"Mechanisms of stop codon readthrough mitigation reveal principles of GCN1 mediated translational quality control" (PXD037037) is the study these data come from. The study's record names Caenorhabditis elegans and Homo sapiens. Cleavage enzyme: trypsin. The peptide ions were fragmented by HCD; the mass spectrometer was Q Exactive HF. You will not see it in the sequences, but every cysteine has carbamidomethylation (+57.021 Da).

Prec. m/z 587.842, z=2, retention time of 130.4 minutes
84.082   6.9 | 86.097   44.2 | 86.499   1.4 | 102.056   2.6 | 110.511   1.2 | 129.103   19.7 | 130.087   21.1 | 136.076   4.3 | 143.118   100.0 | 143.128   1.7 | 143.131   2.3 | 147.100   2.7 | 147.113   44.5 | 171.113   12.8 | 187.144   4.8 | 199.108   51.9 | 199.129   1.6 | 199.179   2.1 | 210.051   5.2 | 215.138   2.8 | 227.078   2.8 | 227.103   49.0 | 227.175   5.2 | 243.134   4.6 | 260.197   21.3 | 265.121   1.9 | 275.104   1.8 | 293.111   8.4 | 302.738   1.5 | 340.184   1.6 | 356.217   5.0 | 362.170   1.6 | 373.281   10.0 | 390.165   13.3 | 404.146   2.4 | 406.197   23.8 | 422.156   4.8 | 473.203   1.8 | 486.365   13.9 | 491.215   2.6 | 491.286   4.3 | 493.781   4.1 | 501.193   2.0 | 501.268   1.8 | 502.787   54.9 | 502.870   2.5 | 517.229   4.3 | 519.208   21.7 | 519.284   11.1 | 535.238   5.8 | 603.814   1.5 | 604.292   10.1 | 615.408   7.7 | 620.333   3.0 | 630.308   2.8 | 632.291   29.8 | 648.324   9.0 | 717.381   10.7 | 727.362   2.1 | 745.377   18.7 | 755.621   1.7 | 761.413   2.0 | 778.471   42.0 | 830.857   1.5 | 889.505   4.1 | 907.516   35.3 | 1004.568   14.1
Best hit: GIPEYELLIK [99%]
Chemical formula: C56H91N11O16
Share of listed intensity explained: 89%
Cleavages seen: 8 of 9
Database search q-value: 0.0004
Interpreted peaks:
84.082  Imm-K-NH3
86.097  Imm-L/I
102.056  Imm-E
129.103  y1-H2O
130.087  y1-NH3
136.076  Imm-Y
143.118  a2
147.113  y1
171.113  b2
199.108  int(PE-CO)
199.179  int(LL-CO)
215.138  int(EL-CO)
227.103  int(PE)
227.175  int(LL)
243.134  int(EL)
260.197  y2
265.121  int(EY-CO)
275.104  int(EY-H2O)
293.111  int(EY)
340.184  int(IPE)
356.217  int(ELL)
373.281  y3
390.165  int(PEY)
404.146  int(EYE-H2O)
406.197  int(YEL)
422.156  int(EYE)
486.365  y4
493.781  y8-H2O++
502.787  y8++
519.208  int(PEYE)
519.284  int(YELL)
535.238  int(EYEL)
615.408  y5
632.291  int(PEYEL)
745.377  int(PEYELL)
778.471  y6
889.505  y7-H2O
907.516  y7
1004.568  y8